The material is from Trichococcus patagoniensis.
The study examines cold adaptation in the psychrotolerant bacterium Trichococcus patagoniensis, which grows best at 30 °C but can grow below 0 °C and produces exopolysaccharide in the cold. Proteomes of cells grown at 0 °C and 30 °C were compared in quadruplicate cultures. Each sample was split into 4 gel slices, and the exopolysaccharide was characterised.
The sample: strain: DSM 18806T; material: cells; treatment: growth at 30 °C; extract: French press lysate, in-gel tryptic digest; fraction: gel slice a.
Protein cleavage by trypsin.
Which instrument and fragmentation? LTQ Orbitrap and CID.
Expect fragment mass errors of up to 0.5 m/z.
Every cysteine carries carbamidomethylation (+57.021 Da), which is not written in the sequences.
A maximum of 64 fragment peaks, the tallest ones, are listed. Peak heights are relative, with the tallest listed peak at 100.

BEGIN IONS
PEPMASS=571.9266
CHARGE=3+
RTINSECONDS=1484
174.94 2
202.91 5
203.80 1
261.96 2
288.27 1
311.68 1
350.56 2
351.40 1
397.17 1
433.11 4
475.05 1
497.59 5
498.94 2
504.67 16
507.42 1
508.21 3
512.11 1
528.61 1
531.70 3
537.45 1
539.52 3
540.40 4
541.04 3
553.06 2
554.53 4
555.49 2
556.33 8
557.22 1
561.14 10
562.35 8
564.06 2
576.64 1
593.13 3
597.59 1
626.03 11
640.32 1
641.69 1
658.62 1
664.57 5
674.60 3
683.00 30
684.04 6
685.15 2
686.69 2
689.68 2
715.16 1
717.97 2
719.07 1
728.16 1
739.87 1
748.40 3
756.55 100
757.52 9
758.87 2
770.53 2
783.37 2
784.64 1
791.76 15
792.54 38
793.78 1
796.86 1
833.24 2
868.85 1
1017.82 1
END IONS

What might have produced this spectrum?
MAFNEQEAREGFER
Chance of being right: 0.99

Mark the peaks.
y4+ = 508.21, y9++ = 561.14, y10++ = 626.03, y11++ = 683.00, y12++ = 756.55, y12+++ = 504.67, y13++ = 791.76, b2+ = 202.91, b5+ = 593.13, b13++ = 770.53, b7-NH3+ = 833.24

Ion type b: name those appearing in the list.
b2, b5 and b13.